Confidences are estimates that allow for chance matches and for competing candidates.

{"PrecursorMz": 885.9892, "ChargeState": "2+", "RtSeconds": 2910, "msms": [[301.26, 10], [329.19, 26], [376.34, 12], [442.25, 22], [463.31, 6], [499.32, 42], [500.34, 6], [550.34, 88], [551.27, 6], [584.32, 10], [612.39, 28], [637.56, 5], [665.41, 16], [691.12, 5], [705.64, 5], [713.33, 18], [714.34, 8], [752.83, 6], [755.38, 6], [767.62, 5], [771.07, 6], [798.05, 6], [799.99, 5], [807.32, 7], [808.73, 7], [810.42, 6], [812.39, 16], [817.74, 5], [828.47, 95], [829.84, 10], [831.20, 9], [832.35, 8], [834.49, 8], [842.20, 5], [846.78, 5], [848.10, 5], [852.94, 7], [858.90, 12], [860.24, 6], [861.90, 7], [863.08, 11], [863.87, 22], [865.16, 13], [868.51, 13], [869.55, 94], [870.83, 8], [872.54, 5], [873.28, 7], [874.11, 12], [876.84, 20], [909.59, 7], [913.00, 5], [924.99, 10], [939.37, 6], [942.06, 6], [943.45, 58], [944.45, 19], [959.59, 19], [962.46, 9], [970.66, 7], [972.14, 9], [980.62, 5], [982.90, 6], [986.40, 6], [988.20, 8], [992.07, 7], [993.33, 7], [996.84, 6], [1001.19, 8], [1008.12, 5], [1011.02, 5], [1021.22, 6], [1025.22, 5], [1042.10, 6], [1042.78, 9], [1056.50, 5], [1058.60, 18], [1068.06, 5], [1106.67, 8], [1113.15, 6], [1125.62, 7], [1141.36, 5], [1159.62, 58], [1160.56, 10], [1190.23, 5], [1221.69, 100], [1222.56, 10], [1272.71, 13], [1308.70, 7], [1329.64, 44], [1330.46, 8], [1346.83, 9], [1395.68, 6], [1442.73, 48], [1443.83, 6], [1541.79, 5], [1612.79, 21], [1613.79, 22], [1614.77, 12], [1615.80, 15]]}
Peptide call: [TMT6plex]-VLGITDMFDSSK[TMT6plex]
Chance of being right: 0.99
Close rivals: nothing close
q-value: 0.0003 | Organism: Homo sapiens
Interpreted peaks:
b9	1221.69
b6	828.47
y3	550.34
y6	943.45
y8	1159.62
y11	1442.73
y10	1329.64
b3	499.32
b4	612.39
b1	329.19
b2	442.25
p-H2O++	876.84
b7	959.59
y6 M+1	944.45
y7	1058.60
y4	665.41
y5	812.39
y9	1272.71
y1	376.34
y8 M+1	1160.56
b9 M+1	1222.56
a1	301.26
a4	584.32
b8	1106.67
y10 M+1	1330.46
b10	1308.70
y3 M+1	551.27
y11 M+1	1443.83
b3 M+1	500.34
b11	1395.68
y2	463.31
b6-H2O	810.42

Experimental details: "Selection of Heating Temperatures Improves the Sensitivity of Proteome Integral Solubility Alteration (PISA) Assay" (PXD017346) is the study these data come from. Taxonomy: Homo sapiens. Recorded for this sample: material: cell line lysate. The digest was prepared with trypsin. Instrument: Orbitrap Fusion, CID. Low-resolution MS/MS; allow 0.5 m/z on fragment masses.